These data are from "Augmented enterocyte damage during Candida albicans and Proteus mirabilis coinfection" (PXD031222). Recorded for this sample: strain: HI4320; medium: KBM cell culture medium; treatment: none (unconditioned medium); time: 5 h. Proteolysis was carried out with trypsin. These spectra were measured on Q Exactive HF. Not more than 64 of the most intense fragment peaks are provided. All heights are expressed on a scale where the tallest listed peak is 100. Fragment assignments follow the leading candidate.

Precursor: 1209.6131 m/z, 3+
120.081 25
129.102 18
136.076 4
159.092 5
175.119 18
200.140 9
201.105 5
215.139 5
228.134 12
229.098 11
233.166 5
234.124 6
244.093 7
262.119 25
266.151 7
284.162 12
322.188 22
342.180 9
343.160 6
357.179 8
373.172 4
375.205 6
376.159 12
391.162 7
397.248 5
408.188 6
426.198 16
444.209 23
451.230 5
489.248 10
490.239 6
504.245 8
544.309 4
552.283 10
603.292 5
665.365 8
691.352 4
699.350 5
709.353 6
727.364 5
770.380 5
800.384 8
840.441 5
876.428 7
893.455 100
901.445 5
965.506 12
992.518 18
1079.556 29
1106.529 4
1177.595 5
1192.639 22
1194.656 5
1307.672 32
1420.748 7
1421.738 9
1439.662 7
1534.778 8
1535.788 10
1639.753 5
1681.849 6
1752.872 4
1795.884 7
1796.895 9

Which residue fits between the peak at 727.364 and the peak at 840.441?
Here the gap is 113.077, a match for leucine or isoleucine (L/I) with its residue mass of 113.084.

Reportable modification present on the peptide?
None to report.

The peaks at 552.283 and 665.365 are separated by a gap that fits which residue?
With a residue mass of 113.084, leucine or isoleucine (L/I) matches the gap of 113.082.

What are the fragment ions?
175.119 (y1 +R); 322.188 (y2 +F); 451.230 (y3 +E); 552.283 (y4 +T); 665.365 (y5 +L); 893.455 (y7 +PM); 992.518 (y8 +V); 1079.556 (y9 +S); 1192.639 (y10 +L); 1307.672 (y11 +D); 1420.748 (y12 +I); 1534.778 (y13 +N); 1681.849 (y14 +F); 373.172 (b3 +EDK); 444.209 (b4 +A); 727.364 (b7 +PSV); 840.441 (b8 +L); 876.428 (y7-NH3); 426.198 (b4-H2O); 709.353 (b7-H2O); 200.140 (int. KA); 215.139 (int. LT); 228.134 (int. NI); 234.124 (int. FN-CO); 244.093 (int. NE); 262.119 (int. FN); 266.151 (int. PSV-H2O); 284.162 (int. PSV); 342.180 (int. NNI); 343.160 (int. NID); 357.179 (int. NEL); 375.205 (int. LFN); 376.159 (int. FNN); 391.162 (int. FNE); 489.248 (int. LFNN); 504.245 (int. LFNE); 120.081 (imm. F); 1535.788 (y13 M+1)

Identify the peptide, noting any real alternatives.
EDKAPSVLFNELFNNINFNIDLSVPMLTEFR
Conf.: 99%